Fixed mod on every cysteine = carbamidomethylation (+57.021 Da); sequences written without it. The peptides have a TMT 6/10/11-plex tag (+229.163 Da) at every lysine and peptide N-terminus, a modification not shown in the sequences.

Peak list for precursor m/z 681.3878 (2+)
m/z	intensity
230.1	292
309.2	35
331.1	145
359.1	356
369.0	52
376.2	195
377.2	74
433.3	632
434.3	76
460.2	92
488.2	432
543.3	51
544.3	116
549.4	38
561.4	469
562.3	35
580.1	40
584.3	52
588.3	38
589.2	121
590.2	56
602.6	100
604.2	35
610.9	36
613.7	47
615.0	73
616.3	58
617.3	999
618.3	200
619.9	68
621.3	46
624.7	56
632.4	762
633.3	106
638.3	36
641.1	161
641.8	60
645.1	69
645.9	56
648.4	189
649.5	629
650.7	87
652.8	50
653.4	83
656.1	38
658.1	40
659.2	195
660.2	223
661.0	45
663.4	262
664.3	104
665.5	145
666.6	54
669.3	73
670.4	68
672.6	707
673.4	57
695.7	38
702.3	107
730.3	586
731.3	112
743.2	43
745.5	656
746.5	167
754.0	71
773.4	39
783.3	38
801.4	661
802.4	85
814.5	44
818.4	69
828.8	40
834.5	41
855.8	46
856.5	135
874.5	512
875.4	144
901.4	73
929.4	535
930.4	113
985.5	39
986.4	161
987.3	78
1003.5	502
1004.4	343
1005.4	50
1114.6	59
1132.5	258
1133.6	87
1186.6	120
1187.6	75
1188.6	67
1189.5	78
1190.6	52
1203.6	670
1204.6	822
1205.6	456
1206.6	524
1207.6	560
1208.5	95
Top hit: EEELAQGK
How sure: 99%
Alternative assignments: none in contention
Molecular formula: C53[13C]8H102N12[15N]2O20
Cleavages seen: 7 of 7
Species: Mus musculus
Explained peaks:
376.2: y1
433.3: y2
561.4: y3
632.4: y4
745.5: y5
874.5: y6
1003.5: y7
359.1: b1
488.2: b2
617.3: b3
730.3: b4
801.4: b5
929.4: b6
986.4: b7
543.3: y3-H2O
544.3: y3-NH3
856.5: y6-H2O
985.5: y7-H2O
331.1: a1
460.2: a2
589.2: a3
773.4: a5
901.4: a6
672.6: precursor-H2O++
434.3: y2 isotope
562.3: y3 isotope
618.3: b3 isotope
633.3: y4 isotope
731.3: b4 isotope
746.5: y5 isotope
802.4: b5 isotope
875.4: y6 isotope
930.4: b6 isotope
987.3: b7 isotope
1004.4: y7 isotope

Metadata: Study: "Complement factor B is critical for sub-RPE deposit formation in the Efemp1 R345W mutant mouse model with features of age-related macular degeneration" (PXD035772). The material is from Mus musculus. Whole eyes minus lens; reduction, alkylation, ethanol-chloroform precipitation, trypsin digestion, TMT11 labelling, pooled, high-pH reversed-phase fractionation into 12 fractions, SPS-MS3 on Orbitrap Fusion Lumos. Cleaved with trypsin. Recorded with CID fragmentation (instrument: Orbitrap Fusion Lumos). Low-resolution MS/MS; allow 0.5 m/z on fragment masses.